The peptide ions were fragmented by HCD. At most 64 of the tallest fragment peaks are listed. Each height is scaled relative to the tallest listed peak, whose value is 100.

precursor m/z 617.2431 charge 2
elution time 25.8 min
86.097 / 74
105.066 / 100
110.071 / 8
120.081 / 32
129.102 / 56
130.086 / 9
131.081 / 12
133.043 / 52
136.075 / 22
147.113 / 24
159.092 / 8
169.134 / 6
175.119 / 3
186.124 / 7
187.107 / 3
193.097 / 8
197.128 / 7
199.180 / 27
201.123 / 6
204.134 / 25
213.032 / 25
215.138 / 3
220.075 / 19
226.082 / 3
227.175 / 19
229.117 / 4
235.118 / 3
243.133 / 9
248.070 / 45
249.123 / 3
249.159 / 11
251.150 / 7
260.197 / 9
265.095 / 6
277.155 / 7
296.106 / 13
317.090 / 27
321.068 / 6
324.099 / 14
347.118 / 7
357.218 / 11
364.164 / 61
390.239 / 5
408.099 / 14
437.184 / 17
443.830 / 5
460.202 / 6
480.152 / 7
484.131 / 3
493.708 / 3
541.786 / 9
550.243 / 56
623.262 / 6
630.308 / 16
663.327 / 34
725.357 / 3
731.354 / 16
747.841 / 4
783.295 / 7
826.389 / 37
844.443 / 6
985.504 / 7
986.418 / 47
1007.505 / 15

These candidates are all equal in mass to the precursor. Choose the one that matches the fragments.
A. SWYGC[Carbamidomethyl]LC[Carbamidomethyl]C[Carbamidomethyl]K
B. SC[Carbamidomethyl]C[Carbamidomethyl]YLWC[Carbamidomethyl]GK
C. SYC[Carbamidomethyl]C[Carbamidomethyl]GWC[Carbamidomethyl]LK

Result: B, SC[Carbamidomethyl]C[Carbamidomethyl]YLWC[Carbamidomethyl]GK. Matched b and y ion counts: 2 for A, 10 for B and 3 for C.

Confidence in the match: 0.99
Peak identities:
- 86.097: imm L/I
- 129.102: y1-H2O
- 130.086: y1-NH3
- 133.043: imm C(cam)
- 136.075: imm Y
- 147.113: y1
- 159.092: imm W
- 186.124: y2-H2O
- 187.107: y2-NH3
- 204.134: y2
- 220.075: a2
- 248.070: b2
- 249.159: int. YL-CO
- 277.155: int. YL
- 296.106: int. C[Carbamidomethyl]Y-CO
- 321.068: int. C[Carbamidomethyl]C[Carbamidomethyl]
- 324.099: int. C[Carbamidomethyl]Y
- 347.118: int. WC[Carbamidomethyl]
- 364.164: y3
- 408.099: b3
- 437.184: int. C[Carbamidomethyl]YL
- 460.202: int. LWC[Carbamidomethyl]
- 484.131: int. C[Carbamidomethyl]C[Carbamidomethyl]Y
- 493.708: y7²⁺
- 550.243: y4
- 623.262: int. C[Carbamidomethyl]YLW
- 663.327: y5
- 826.389: y6
- 986.418: y7